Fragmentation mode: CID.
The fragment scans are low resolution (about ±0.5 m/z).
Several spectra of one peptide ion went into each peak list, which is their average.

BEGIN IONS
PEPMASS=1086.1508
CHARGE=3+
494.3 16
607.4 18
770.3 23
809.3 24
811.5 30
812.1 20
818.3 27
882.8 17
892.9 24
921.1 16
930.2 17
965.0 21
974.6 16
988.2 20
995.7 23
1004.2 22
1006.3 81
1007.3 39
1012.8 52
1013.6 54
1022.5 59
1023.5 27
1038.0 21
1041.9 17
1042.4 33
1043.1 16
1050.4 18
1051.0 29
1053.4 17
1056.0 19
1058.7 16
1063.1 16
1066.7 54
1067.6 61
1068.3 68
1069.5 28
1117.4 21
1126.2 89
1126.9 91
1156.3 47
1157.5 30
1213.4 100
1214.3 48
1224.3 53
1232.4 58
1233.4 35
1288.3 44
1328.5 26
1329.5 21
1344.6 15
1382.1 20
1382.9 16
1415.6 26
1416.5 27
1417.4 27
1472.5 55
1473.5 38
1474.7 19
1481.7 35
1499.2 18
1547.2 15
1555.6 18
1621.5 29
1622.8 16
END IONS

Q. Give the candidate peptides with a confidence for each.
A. YMEEEKPVPEPYEYGSDGPEC[+57.0215]LYSFLK
Certainty: 99%

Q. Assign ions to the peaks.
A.
770.3	y6
930.2	y7
1156.3	y9
1213.4	y10
1328.5	y11
1415.6	y12
1472.5	y13
818.3	y14^2
882.8	y15^2
1012.8	y17^2
1126.2	y19^2
1224.3	y21^2
1288.3	y22^2
1481.7	y25^2
1547.2	y26^2
1006.3	b8
1232.4	b10
1621.5	b13
811.5	b13^2
892.9	b14^2
921.1	b15^2
965.0	b16^2
1022.5	b17^2
1051.0	b18^2
1382.1	b23^2
1499.2	b25^2
1555.6	b26^2
809.3	y14-H2O^2
1041.9	b18-H2O^2
988.2	b8-H2O or y25^3
1417.4	y24^2 or b24-NH3^2
1007.3	b8 isotope
1157.5	y9 isotope
1214.3	y10 isotope
1233.4	b10 isotope
1473.5	y13 isotope

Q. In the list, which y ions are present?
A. y6, y7, y9, y10, y11, y12, y13, y14, y15, y17, y19, y21, y22, y25 and y26.

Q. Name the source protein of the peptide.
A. Glucose-6-phosphate 1-dehydrogenase (zwf1, O00091), residues 451 to 477.